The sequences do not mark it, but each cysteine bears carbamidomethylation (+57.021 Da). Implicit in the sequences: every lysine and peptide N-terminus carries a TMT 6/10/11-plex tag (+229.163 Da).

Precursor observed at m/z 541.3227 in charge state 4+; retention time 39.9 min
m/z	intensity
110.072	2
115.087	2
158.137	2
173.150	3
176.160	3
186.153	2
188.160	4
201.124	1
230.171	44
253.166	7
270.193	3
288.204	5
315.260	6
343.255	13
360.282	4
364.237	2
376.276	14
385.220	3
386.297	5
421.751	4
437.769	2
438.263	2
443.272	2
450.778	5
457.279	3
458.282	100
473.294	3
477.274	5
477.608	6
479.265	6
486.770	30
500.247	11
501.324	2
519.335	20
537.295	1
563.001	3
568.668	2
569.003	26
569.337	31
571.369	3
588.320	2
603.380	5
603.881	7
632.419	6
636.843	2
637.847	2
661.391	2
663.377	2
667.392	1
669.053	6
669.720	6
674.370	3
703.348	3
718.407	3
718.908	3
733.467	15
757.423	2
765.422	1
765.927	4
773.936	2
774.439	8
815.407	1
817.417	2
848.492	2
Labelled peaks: 376.276 -> y1 | 519.335 -> y2 | 632.419 -> y3 | 733.467 -> y4 | 848.492 -> y5 | 603.380 -> y6++ | 718.407 -> y8++ | 569.003 -> y10+++ | 343.255 -> b1 | 458.282 -> b2 | 571.369 -> b3 | 364.237 -> b4++ | 421.751 -> b5++ | 479.265 -> b6++ | 477.274 -> b8+++ | 765.927 -> b9++ | 501.324 -> y2-H2O | 757.423 -> b9-NH3++ | 315.260 -> a1 | 270.193 -> internal LR | 385.220 -> internal DLR | 473.294 -> internal DK | 500.247 -> internal DLRD | 588.320 -> internal DDK | 703.348 -> internal DDKD | 230.171 -> whole tag | 477.608 -> b8+++ 13C | 569.337 -> y10+++ 13C | 603.881 -> y6++ 13C | 718.908 -> y8++ 13C
Peptide call: LDLRDDKDTIE[Methyl]K
ID confidence: 0.90
Modified residues: methylation on E11; Share of listed intensity explained: 74%; Bond coverage: 11 of 11; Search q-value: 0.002; Measured neutral mass: 2161.262 Da; Order not fixed by the main ion series: none

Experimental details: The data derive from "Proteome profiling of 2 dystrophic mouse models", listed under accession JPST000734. Sample organism: Mus musculus. Proteome profiling of tibialis anterior muscle from wild-type C57BL/6 mice and two dystrophin-deficient Duchenne muscular dystrophy models (mdx and mdx52) at three ages, with three mice per group. Each age was analysed as one TMT10 set containing all three genotypes, then fractionated by peptide isoelectric focusing. Sample conditions: strain: C57BL/6 background; material: tibialis anterior muscle; health: mixed: healthy and Duchenne muscular dystrophy models; time: 80 weeks of age; multiplexed genotypes: wild type, mdx, mdx52 (3 mice each); fraction: IEF fraction 54. The protease here was trypsin. Tandem mass spectra were obtained on Q Exactive by means of HCD fragmentation.